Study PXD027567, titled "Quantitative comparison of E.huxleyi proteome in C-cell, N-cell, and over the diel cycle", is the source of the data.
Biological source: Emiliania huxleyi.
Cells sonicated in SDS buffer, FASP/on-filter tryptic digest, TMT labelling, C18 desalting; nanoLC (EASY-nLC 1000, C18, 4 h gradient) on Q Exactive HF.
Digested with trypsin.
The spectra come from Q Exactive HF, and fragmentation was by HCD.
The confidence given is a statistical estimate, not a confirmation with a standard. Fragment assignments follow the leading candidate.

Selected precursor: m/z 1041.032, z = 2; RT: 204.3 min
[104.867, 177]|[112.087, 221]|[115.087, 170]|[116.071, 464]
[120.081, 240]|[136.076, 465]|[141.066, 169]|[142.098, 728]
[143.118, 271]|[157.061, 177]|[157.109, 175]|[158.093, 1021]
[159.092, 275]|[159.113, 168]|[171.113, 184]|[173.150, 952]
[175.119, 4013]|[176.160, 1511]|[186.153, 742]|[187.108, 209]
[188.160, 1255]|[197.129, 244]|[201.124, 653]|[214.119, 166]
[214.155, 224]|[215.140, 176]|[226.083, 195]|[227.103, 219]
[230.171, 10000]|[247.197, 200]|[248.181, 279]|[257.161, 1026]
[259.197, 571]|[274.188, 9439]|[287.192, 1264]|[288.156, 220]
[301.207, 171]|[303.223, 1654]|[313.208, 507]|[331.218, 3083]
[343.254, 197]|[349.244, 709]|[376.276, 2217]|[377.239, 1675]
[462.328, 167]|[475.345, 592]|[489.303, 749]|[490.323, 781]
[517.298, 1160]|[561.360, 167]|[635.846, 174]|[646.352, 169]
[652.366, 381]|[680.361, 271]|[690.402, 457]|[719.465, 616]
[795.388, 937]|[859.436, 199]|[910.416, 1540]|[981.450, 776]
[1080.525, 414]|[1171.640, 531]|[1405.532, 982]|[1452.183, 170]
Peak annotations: y1 175.119, y2 274.188, y6 646.352, y11 1171.640, b1 331.218, b2 517.298, b3 680.361, b4 795.388, b5 910.416, b6 981.450, b7 1080.525, y1-H2O 157.109, y1-NH3 158.093, y2-NH3 257.161, a1 303.223, a2 489.303, a3 652.366, internal AV-CO 143.118, internal AV 171.113, internal LS 201.124, internal VN 214.119, R-NH3 immonium 112.087, Y immonium 136.076, W immonium 159.092, cleaved tag 230.171
Peptide: [TMT6plex]-TWYDDAVNQLGLSDVR
Estimated probability: 99%
Alternative assignments: none
PTMs: a TMT 6/10/11-plex tag on the N-terminus | Formula: C89[13C]4H142N23[15N]O30 | Matched intensity: 66% | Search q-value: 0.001 | Precursor neutral mass: 2080.049 Da | Residues the ladder does not order: N8-L10, G11-D14